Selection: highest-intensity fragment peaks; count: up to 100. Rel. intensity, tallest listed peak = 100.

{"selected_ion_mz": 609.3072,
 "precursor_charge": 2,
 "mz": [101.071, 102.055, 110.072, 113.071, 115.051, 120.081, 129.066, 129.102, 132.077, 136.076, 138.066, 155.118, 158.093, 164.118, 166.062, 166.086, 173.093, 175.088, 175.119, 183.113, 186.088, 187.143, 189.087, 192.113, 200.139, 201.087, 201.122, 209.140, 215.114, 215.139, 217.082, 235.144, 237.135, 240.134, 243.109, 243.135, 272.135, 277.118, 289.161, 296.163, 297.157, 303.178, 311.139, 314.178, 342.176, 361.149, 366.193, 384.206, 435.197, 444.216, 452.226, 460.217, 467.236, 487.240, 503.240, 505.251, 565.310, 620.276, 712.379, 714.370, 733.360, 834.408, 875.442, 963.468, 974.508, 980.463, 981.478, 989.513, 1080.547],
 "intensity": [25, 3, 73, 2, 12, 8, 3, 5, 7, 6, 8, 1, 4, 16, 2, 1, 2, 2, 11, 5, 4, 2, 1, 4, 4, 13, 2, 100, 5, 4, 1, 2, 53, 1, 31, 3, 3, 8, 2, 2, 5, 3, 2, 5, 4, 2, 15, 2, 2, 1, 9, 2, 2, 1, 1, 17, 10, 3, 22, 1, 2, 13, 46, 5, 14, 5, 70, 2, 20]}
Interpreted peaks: y1 (175.12), y3 (303.18), y4 (505.25), y5 (620.28), y6 (733.36), y7 (834.41), y8 (981.48), y9 (1080.55), b2 (237.14), b3 (384.21), y1-17 (158.09), y2-17 (215.11), y4-18 (487.24), y8-18 (963.47), b3-18 (366.19), b4-18 (467.24), a2 (209.14), internal AG-28 (101.07), internal AG (129.07), internal TI-28 (187.14), internal TI (215.14), imm. H (110.07), imm. F (120.08)
Candidate peptides:
- HVFTIDW[Oxidation]AGR [90%]
Modifications: oxidation on W7
Formula: C56H80N16O15
Calculated monoisotopic mass: 1216.5989 Da
Error: +0.8 ppm
Cleavages seen: 8 of 9
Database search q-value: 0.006
Protein match: Polyribonucleotide nucleotidyltransferase (pnp, P50849)
Taxon: Bacillus subtilis
Stretches of unproven order: A8-G9

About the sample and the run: The sample comes from Bacillus subtilis subsp. subtilis str. 168. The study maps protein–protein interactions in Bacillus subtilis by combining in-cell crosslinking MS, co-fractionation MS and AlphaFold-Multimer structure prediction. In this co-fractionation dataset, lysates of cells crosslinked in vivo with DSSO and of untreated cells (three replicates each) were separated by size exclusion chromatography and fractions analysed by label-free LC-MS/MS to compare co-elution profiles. The proteins had been digested by trypsin. Data were collected on Q Exactive.